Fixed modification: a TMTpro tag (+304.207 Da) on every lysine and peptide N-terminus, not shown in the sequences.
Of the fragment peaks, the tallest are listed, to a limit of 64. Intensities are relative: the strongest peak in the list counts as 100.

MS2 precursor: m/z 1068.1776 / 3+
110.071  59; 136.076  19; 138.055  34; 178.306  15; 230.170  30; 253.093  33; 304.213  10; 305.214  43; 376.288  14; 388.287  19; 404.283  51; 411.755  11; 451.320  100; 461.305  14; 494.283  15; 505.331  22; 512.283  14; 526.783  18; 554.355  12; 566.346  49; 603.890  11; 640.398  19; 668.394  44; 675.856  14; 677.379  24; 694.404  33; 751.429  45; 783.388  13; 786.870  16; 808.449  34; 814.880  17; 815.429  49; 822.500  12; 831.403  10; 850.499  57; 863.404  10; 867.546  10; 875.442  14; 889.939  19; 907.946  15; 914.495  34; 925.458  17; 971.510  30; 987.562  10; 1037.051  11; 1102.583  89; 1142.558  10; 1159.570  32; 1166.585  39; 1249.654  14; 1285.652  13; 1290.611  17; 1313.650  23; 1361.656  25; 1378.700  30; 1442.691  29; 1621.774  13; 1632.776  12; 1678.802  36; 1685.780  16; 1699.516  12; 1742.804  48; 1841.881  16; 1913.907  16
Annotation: 451.320 is y(1); 566.346 is y(2); 694.404 is y(3); 808.449 is y(4); 971.510 is y(5); 1159.570 is y(7); 1290.611 is y(8); 1361.656 is y(9); 404.283 is b(1); 505.331 is b(2); 668.394 is b(3); 815.429 is b(4); 914.495 is b(5); 1166.585 is b(7); 1313.650 is b(8); 1442.691 is b(9); 814.880 is b(11)²⁺; 1685.780 is b(12); 1742.804 is b(13); 1841.881 is b(14); 677.379 is y(3)-NH3; 1142.558 is y(7)-NH3; 751.429 is b(4)-CH4SO; 850.499 is b(5)-CH4SO; 987.562 is b(6)-CH4SO; 1102.583 is b(7)-CH4SO; 1249.654 is b(8)-CH4SO; 1378.700 is b(9)-CH4SO; 1621.774 is b(12)-CH4SO; 1678.802 is b(13)-CH4SO; 376.288 is a(1); 640.398 is a(3); 1285.652 is a(8); 253.093 is HD internal; 110.071 is imm H; 136.076 is imm Y; 305.214 is intact tag
Top candidate: VTYM(ox)VHDFEEGGGVAMGMYNQDK [near certain]
PTMs: oxidation on M4
Calculated mass: 3201.5066 Da
Precursor mass error: +1.4 ppm
Intensity explained: 75%

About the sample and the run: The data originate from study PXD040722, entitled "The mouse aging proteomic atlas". Sample source (organism): Mus musculus. Sample details: strain: C57BL/6J; genotype: wild type; mixed in run: ages 6, 15, 24 and 30 months. Proteolytic enzyme: trypsin. Measured on Orbitrap Fusion Lumos.